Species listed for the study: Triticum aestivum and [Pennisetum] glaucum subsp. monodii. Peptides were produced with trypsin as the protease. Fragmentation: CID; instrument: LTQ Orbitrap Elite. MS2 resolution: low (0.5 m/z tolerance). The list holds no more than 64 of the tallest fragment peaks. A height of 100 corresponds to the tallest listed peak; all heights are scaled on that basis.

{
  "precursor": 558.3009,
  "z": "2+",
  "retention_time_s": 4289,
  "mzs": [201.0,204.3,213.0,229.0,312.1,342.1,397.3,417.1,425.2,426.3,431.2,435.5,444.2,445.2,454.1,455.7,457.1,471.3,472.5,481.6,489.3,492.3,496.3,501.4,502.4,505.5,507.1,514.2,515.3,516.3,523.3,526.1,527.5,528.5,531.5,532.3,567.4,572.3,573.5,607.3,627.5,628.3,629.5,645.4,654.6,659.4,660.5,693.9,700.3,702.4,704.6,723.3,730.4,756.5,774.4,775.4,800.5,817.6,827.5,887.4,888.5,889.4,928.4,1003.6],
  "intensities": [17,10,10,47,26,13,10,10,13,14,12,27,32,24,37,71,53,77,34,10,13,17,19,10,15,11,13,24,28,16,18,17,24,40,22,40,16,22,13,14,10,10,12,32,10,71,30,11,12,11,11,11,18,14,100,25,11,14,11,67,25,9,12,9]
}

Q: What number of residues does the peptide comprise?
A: 11 residues.

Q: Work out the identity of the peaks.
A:
- 471.3: y5
- 572.3: y6 +T
- 659.4: y7 +S
- 774.4: y8 +D
- 887.4: y9 +I
- 444.2: y9^2+
- 229.0: b2 +LD
- 342.1: b3 +I
- 457.1: b4 +D
- 645.4: b6 +ST
- 660.5: y7 13C
- 775.4: y8 13C
- 888.5: y9 13C

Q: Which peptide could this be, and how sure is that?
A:
- LDIDSTPGLGK: high

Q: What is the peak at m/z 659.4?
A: m/z 659.4 = y7; the last 7 residues (STPGLGK), charge 1+.

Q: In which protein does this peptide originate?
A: Glucose/Sorbosone dehydrogenase domain-containing protein (CFC21_063786, A0A9R1H0D1, Triticum aestivum), residues 437 to 447 (not unique: other genes encoding it, 2).

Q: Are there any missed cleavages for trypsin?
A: No, none.

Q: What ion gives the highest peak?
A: m/z 774.4 is due to y8, that is, the last 8 residues (DSTPGLGK), charge 1+.